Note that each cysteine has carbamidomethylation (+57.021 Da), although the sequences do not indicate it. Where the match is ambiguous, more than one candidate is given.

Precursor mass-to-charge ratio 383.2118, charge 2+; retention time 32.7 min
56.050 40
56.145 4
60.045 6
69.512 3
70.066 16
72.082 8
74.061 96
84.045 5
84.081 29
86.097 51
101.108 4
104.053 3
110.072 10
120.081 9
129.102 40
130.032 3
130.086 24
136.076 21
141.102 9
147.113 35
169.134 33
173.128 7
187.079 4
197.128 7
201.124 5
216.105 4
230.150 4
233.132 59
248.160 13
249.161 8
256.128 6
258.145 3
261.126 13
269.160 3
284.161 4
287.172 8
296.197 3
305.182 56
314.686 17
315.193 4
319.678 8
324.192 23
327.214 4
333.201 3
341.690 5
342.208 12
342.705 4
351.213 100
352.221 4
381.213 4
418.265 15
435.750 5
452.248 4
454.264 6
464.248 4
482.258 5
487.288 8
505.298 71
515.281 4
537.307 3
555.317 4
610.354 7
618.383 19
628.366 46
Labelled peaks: {"y1": 147.113, "y2": 248.160, "y4": 418.265, "y5": 505.298, "y6": 618.383, "b2": 261.126, "y1-H2O": 129.102, "y1-NH3": 130.086, "y2-H2O": 230.150, "y4-NH3²⁺": 201.124, "y5-H2O": 487.288, "b2-CH4SO": 197.128, "b3-CH4SO": 284.161, "b5-CH4SO": 454.264, "b6-CH4SO": 555.317, "a2": 233.132, "parent-CH4SO²⁺": 351.213, "internal-LSG": 258.145, "imm S": 60.045, "imm T": 74.061, "imm K-NH3": 84.081, "imm L/I": 86.097, "imm K": 101.108, "imm M": 104.053}
Leading candidate: M[Oxidation]LSGLTK - 50%; or M[Oxidation]ISGITK - 50%
Leucine and isoleucine cannot be told apart here.

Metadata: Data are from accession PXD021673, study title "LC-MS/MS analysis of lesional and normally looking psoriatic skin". Species sampled: Homo sapiens. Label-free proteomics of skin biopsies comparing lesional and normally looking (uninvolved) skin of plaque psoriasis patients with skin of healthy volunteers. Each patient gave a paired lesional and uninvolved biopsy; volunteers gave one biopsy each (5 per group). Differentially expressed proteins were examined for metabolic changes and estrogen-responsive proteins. Experimental condition: material: healthy skin; clinical group: healthy volunteer. The proteins were cleaved with trypsin. Spectra were recorded on Q Exactive using HCD fragmentation.